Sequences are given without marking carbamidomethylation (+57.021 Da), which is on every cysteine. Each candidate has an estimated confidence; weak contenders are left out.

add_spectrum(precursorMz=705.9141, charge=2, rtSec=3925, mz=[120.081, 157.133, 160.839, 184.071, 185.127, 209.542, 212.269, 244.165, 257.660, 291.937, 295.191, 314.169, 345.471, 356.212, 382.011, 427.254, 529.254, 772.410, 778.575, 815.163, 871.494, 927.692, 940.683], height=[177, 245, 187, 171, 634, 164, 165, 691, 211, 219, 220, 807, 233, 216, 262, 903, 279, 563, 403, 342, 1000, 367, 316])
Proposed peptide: AIELLVGTQEIPK (prob. 99%)
Modified residues: none
Molecular formula: C64H111N15O20
Error: +0.5 ppm
Matched intensity: 55%
Bonds covered: 6 of 12
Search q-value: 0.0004
Protein: DNA/RNA-binding protein Alba-like domain-containing protein (GSPATT00000661001, A0CJI3)
Position in protein: 38-50
Taxon: Paramecium tetraurelia
Stretches of unproven order: A1-I2, G7-I11, P12-K13
What each peak is:
* 871.494 = y8
* 427.254 = b4
* 314.169 = b3
* 244.165 = y2
* 185.127 = b2
* 772.410 = y7
* 157.133 = a2

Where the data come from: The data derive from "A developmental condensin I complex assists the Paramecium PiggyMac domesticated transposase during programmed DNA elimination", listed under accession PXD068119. This sample is of Paramecium tetraurelia origin. Digest: trypsin. The peptides were measured on timsTOF Pro 2.